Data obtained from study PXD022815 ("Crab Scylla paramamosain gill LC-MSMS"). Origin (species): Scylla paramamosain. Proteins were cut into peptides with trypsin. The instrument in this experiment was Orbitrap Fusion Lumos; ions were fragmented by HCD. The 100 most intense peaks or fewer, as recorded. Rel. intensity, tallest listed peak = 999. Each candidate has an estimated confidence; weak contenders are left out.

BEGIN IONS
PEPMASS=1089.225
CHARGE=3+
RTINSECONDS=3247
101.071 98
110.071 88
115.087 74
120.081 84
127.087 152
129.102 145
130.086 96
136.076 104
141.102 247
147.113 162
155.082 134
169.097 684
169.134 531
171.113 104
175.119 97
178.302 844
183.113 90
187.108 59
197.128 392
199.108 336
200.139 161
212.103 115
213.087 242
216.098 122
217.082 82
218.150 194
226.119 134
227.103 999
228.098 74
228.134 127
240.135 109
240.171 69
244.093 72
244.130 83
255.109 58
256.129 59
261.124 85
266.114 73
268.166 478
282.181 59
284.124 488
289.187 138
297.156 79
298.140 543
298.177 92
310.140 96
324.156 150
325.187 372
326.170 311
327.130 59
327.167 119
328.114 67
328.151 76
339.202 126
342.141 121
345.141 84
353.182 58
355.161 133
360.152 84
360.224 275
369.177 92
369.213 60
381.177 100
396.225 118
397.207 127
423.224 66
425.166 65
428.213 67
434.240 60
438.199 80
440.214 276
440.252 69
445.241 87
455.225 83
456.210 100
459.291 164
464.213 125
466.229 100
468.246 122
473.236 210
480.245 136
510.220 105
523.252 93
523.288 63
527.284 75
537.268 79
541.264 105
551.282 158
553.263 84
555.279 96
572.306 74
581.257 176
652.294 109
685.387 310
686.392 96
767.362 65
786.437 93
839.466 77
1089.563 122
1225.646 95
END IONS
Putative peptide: VSGTNLPVAPDAPEAPAVAGPEPVQDTPEVAAAK (90%)
Modified residues: none
Calculated mass: 3264.6514 Da
Taxon: Scylla paramamosain
Residues whose order the peaks leave open: V1-S2, T4-L6, P7-A9, P10-E22, P23-D26, P28-E29
Labelled peaks: imm. Q (101.07) | y1-H2O (129.10) | y1-NH3 (130.09) | y1 (147.11) | b2-H2O (169.10) | b2 (187.11) | y2-H2O (200.14) | y2 (218.15) | b3-H2O (226.12) | b3 (244.13) | y3 (289.19) | b4-H2O (327.17) | y4 (360.22) | y5 (459.29) | b6-NH3 (555.28) | b6 (572.31) | y7 (685.39) | y7 M+1 (686.39) | y8 (786.44) | b9 (839.47) | y12 (1225.65)